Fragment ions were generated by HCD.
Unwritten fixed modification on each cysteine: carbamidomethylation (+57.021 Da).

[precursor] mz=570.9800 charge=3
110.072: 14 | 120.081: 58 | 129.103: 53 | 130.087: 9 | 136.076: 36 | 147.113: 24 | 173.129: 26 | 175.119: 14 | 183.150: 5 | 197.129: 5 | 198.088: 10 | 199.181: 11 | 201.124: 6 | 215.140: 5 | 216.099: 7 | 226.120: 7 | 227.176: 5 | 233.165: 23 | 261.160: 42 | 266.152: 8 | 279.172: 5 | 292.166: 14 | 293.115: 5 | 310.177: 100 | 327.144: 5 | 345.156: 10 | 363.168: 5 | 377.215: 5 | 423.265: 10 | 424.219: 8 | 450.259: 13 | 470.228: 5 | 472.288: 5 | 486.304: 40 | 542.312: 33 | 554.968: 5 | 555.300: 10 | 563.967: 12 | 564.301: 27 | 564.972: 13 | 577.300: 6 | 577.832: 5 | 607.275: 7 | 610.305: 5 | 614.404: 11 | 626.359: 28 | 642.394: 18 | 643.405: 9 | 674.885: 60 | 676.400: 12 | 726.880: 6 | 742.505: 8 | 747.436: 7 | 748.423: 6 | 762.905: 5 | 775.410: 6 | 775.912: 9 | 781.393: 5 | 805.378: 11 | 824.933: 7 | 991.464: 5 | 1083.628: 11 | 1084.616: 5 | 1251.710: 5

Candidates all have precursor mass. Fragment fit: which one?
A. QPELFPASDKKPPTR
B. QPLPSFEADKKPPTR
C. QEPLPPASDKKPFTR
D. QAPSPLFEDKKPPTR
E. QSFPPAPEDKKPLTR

Pick E, QSFPPAPEDKKPLTR. Matched fragment ions of the b and y series: 2 for A, 2 for B, 1 for C, 1 for D and 13 for E.

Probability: 99%
Assigned peaks: {"175.119": "y_1", "486.304": "y_4", "614.404": "y_5", "742.505": "y_6", "1083.628": "y_9", "542.312": "y_9++", "577.832": "y_10++", "1251.710": "y_11", "626.359": "y_11++", "674.885": "y_12++", "450.259": "y_12+++", "748.423": "y_13++", "216.099": "b_2", "363.168": "b_3", "198.088": "b_2-H2O", "345.156": "b_3-H2O", "610.305": "b_6-H2O", "564.972": "precursor-H2O+++", "266.152": "PPA internal", "470.228": "PEDK internal", "607.275": "PPAPED internal", "120.081": "imm(F)"}